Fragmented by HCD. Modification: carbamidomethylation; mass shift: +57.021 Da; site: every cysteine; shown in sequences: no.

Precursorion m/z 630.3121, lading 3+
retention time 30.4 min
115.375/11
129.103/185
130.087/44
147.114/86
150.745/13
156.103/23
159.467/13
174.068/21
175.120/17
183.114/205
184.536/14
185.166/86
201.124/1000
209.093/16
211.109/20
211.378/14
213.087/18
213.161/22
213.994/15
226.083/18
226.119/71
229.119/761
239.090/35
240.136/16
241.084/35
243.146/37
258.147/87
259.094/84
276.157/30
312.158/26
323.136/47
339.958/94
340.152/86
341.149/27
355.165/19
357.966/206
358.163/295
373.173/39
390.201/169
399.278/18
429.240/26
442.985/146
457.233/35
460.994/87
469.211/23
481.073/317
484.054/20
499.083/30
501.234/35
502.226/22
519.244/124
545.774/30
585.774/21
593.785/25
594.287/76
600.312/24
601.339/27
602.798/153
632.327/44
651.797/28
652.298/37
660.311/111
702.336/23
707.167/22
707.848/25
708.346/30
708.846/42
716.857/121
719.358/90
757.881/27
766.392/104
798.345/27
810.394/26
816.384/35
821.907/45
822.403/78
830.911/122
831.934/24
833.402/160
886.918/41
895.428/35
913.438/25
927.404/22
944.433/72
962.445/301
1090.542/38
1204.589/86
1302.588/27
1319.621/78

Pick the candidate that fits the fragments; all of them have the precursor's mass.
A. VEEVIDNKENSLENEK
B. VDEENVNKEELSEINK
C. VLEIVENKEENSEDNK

Select A (VEEVIDNKENSLENEK). Matched b and y ions stand at 21 for A, 2 for B and 3 for C.

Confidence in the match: very high
Matched peaks: y1-18 at 129.103, y1-17 at 130.087, y1 at 147.114, VI-28 internal at 185.166, a2 at 201.124, b2-18 at 211.109, VI internal at 213.161, b2 at 229.119, EE-18 internal at 241.084, NK internal at 243.146, y2-18 at 258.147, EE internal at 259.094, y2 at 276.157, b3-18 at 340.152, b3 at 358.163, y3-17 at 373.173, y3 at 390.201, a4 at 429.240, b4 at 457.233, y4-18 at 501.234, y4 at 519.244, y9^2 at 545.774, y10-18^2 at 593.785, y10-17^2 at 594.287, y10^2 at 602.798, y5 at 632.327, y11-17^2 at 651.797, y11-17^2 iso1 at 652.298, y11^2 at 660.311, y6-17 at 702.336, y12-18^2 at 707.848, y12-17^2 at 708.346, y12-17^2 iso1 at 708.846, y12^2 at 716.857, y6 at 719.358, y13-17^2 at 757.881, y13^2 at 766.392, y7-17 at 816.384, y14-18^2 at 821.907, y14-17^2 at 822.403, y14^2 at 830.911, y7 at 833.402, y15-17^2 at 886.918, y15^2 at 895.428, y8-18 at 944.433, y8 at 962.445, y9 at 1090.542, y10 at 1204.589, y11-17 at 1302.588, y11 at 1319.621